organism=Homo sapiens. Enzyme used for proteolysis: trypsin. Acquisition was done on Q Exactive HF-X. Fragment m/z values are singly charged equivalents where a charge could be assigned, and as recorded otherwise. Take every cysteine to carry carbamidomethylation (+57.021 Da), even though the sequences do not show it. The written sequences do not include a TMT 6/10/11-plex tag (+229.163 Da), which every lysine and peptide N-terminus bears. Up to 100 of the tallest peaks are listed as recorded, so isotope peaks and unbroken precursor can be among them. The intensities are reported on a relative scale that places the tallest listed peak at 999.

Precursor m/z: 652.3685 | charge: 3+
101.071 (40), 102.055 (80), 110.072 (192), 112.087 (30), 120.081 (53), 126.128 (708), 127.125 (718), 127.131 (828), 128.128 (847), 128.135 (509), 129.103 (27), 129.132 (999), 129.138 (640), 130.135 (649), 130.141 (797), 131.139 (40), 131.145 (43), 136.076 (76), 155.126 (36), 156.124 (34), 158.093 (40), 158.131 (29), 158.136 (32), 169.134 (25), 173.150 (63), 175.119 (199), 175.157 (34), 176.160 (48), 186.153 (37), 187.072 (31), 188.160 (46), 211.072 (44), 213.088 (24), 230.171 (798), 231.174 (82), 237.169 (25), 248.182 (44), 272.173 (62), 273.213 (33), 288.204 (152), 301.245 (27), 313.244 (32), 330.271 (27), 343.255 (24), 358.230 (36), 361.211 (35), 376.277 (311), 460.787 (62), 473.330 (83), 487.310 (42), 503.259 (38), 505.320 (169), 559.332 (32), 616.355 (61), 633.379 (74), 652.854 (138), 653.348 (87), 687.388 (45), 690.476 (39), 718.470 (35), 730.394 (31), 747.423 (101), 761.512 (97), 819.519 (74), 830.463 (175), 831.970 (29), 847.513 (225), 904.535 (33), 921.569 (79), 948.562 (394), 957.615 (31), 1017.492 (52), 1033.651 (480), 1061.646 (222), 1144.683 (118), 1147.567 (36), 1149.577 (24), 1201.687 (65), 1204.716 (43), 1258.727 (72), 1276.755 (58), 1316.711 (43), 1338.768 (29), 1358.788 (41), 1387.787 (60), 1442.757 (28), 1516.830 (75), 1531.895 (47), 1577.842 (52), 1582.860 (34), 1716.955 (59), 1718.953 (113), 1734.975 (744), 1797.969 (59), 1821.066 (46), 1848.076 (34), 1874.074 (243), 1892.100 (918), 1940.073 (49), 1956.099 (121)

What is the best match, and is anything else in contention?
#1 MKETIM(ox)NQEK (confidence 99%)

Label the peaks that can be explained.
- reporter ion, 129.13
- reporter ion, 128.13
- reporter ion, 127.13
- whole tag, 230.17
- reporter ion, 130.14
- reporter ion, 127.13
- reporter ion, 126.13
- reporter ion, 130.14
- reporter ion, 129.14
- reporter ion, 128.14
- a_5, 1033.65
- b_4, 948.56
- y_1, 376.28
- b_3, 847.51
- b_5, 1061.65
- y_5-CH4SO, 830.46
- y_2, 505.32
- b_6-CH4SO, 1144.68
- y_4, 747.42
- whole tag 13C, 231.17
- immonium E, 102.06
- a_3, 819.52
- y_3, 633.38
- b_7-CH4SO, 1258.73
- y_3-NH3, 616.36
- reporter ion, 131.15
- y_2-H2O, 487.31
- reporter ion, 131.14
- immonium Q, 101.07
- a_2, 690.48
- b_1, 361.21
- b_2, 718.47
- y_4-NH3, 730.39

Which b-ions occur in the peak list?
b1, b2, b3, b4 and b5.

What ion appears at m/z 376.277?
That peak, m/z 376.277, is y_1: the last residue (K), charge 1+.

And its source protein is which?
Transcription factor BTF3 (BTF3, P20290), residues 45 to 54.

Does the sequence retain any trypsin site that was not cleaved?
1: after K2.